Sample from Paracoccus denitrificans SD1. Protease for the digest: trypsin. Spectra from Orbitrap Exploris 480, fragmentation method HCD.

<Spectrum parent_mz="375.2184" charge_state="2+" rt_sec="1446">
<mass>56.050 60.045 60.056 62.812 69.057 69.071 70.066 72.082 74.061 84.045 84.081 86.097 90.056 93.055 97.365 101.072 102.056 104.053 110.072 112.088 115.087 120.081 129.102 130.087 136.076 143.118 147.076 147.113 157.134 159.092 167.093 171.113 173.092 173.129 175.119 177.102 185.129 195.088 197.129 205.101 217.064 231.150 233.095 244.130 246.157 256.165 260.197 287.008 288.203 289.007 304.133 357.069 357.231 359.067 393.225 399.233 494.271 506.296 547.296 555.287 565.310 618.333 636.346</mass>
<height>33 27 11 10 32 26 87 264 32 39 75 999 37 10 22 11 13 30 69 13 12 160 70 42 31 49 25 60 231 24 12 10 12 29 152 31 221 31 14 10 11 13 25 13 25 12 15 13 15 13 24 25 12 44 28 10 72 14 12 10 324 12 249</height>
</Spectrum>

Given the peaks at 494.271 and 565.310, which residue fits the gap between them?
They sit 71.039 apart, and that matches alanine (A) (residue mass 71.037).

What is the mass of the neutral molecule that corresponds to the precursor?
From (m/z − 1.00728) × 2 we get 748.422 Da.

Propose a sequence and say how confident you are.
IAATFAR [0.99]

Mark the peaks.
m/z 74.061: imm(T)
m/z 86.097: imm(L/I)
m/z 112.088: imm(R-NH3)
m/z 120.081: imm(F)
m/z 157.134: a2
m/z 173.092: internal AT
m/z 175.119: y1
m/z 185.129: b2
m/z 244.130: internal AAT
m/z 246.157: y2
m/z 256.165: b3
m/z 393.225: y3
m/z 494.271: y4
m/z 547.296: y5-H2O
m/z 565.310: y5
m/z 618.333: y6-H2O
m/z 636.346: y6

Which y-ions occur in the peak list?
y1, y2, y3, y4, y5 and y6.

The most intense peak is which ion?
m/z 86.097 is due to imm(L/I), that is, the immonium ion of leucine or isoleucine.